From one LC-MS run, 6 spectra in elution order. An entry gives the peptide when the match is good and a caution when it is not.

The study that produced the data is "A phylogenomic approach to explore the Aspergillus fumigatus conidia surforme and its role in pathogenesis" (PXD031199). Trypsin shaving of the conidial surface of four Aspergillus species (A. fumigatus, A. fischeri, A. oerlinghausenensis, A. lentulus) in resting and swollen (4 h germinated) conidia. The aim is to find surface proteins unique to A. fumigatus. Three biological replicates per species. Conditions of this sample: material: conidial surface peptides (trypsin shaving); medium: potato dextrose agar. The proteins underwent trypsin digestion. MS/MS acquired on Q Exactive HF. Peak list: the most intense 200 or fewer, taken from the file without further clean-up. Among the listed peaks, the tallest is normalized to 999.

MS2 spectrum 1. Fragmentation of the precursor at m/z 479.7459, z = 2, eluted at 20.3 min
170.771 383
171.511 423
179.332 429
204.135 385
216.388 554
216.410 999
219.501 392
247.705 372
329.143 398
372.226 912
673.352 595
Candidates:
- SPTAETPAGK - 0.60
Annotated peaks:
- y2, 204.135
- y4, 372.226
- y7, 673.352

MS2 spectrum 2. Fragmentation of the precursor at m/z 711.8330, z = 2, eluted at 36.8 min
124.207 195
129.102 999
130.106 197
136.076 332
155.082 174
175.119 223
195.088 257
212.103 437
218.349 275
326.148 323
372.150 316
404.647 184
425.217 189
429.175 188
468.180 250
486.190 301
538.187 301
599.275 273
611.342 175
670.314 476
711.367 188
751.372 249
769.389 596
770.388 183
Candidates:
- GGDPNNVVALGGHTD - 0.90
Matched intensity: 53%
Residues whose order the peaks leave open: G1-V7, H13-D15
Annotated peaks:
- int(GH), 195.088
- int(PN), 212.103
- y3, 372.150
- y4, 429.175
- y5-H2O, 468.180
- y5, 486.190
- b6-NH3, 538.187
- y6, 599.275
- y7, 670.314
- y8-H2O, 751.372
- y8, 769.389
- y8 isotope, 770.388

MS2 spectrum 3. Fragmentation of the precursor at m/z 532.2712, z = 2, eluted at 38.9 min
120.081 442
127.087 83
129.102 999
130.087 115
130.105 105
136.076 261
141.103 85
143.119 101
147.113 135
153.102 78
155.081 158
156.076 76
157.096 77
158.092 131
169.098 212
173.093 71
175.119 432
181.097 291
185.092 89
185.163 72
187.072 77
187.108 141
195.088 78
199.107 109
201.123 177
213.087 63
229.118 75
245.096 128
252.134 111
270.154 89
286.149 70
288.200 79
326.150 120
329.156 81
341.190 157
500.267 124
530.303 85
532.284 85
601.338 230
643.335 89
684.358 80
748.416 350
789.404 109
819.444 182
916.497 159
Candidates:
- M[Oxidation]PAFANQLR - 0.99
Matched intensity: 39%
Residues whose order the peaks leave open: N6-Q7
Annotated peaks:
- imm F, 120.081
- y1-NH3, 158.092
- y1, 175.119
- b2-CH4SO, 181.097
- b2, 245.096
- b3-CH4SO, 252.134
- y2, 288.200
- prec-CH4SO++, 500.267
- y4, 530.303
- y5, 601.338
- y6, 748.416
- y7, 819.444
- y8, 916.497

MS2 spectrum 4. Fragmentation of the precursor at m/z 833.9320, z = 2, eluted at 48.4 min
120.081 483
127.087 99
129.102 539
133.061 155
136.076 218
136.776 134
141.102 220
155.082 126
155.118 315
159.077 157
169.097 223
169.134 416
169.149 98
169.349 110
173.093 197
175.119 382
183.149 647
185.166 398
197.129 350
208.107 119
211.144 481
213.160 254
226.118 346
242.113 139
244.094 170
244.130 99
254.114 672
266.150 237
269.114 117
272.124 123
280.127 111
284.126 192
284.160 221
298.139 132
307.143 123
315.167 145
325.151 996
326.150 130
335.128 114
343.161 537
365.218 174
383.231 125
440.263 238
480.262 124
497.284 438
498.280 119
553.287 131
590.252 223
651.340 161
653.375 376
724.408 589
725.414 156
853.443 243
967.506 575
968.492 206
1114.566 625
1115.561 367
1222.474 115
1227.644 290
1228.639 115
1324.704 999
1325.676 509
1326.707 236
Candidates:
- [Formyl]-DKAPLFNEAGVGPPAR - 0.90
Matched intensity: 60%
From protein: Hydrophobic surface binding protein A (NFIA_004090, A1DK14)
Residues whose order the peaks leave open: D1-K2, G10-V11, P13-A15
Annotated peaks:
- imm F, 120.081
- int(GP-CO), 127.087
- int(AP-CO), 141.102
- int(GP), 155.082
- int(AP), 169.097
- y1, 175.119
- int(PL-CO), 183.149
- int(PL), 211.144
- int(NE), 244.094
- a2, 244.130
- b2-H2O, 254.114
- int(PPA), 266.150
- b2, 272.124
- a3, 315.167
- b3-H2O, 325.151
- b3, 343.161
- y4, 440.263
- y5-NH3, 480.262
- y5, 497.284
- y7, 653.375
- y8, 724.408
- y8 isotope, 725.414
- y9, 853.443
- y10, 967.506
- y11, 1114.566
- y11 isotope, 1115.561
- y12, 1227.644
- y12 isotope, 1228.639
- y13, 1324.704

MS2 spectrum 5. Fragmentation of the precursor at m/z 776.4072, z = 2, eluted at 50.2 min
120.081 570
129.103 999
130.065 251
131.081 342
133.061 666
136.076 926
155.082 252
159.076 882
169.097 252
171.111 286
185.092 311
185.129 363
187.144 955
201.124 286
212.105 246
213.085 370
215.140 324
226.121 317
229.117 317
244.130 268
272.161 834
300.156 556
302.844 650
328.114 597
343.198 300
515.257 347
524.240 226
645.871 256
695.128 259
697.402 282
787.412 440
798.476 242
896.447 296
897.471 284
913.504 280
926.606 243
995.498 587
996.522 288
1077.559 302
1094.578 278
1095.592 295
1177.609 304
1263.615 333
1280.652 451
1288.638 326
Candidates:
- SAIADVVTREYTIN - 0.99
Matched intensity: 37%
Residues whose order the peaks leave open: S1-A2, T8-R9, E10-I13
Annotated peaks:
- a2, 131.081
- y1, 133.061
- imm Y, 136.076
- b2, 159.076
- y2-NH3, 229.117
- b3, 272.161
- int(IAD), 300.156
- b4, 343.198
- y7, 896.447
- b9, 913.504
- y9-NH3, 1077.559
- y9, 1094.578
- y11-NH3, 1263.615
- y11, 1280.652

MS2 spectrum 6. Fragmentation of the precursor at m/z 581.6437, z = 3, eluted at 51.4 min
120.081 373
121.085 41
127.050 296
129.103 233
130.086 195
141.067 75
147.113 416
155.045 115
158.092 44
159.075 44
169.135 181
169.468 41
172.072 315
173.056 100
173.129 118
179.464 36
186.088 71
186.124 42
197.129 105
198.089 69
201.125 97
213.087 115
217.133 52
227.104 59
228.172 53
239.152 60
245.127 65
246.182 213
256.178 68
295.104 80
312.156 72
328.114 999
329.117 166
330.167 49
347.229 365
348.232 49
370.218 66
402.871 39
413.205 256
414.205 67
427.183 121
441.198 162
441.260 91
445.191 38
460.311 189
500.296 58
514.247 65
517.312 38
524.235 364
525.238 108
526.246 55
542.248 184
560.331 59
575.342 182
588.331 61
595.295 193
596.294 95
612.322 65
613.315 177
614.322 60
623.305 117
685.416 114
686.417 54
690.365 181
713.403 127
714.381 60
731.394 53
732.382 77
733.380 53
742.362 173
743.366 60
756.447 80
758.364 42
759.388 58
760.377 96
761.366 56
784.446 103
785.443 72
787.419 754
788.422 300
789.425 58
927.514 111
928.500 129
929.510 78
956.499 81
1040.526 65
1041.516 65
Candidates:
- GNANVRFPVPDDITVK with an M+1 precursor - 0.55
- GNAN[Deamidated]VRFPVPDDITVK - 0.10
Deamidation and a 13C precursor both add about 1 Da.
Annotated peaks under the best match:
- imm F, 120.081
- imm F isotope, 121.085
- y1-H2O, 129.103
- y1-NH3, 130.086
- y1, 147.113
- b2-NH3, 155.045
- b2, 172.072
- y2-H2O, 228.172
- y2, 246.182
- int(VPD), 312.156
- int(PDD), 328.114
- int(PDD) isotope, 329.117
- int(DIT), 330.167
- y3, 347.229
- y3 isotope, 348.232
- int(NVR), 370.218
- int(VPDD), 427.183
- int(PDDI), 441.198
- int(ANVR), 441.260
- int(DDIT), 445.191
- y4, 460.311
- int(VRFP), 500.296
- int(PVPDD), 524.235
- int(PVPDD) isotope, 525.238
- int(PVPDD) 2nd isotope, 526.246
- int(PDDIT), 542.248
- y5, 575.342
- b6-NH3, 595.295
- b6-NH3 isotope, 596.294
- b6, 612.322
- y6, 690.365
- a7, 731.394
- b7-NH3, 742.362
- b7-NH3 isotope, 743.366
- b7, 759.388
- y7, 787.419
- y7 isotope, 788.422
- y7 2nd isotope, 789.425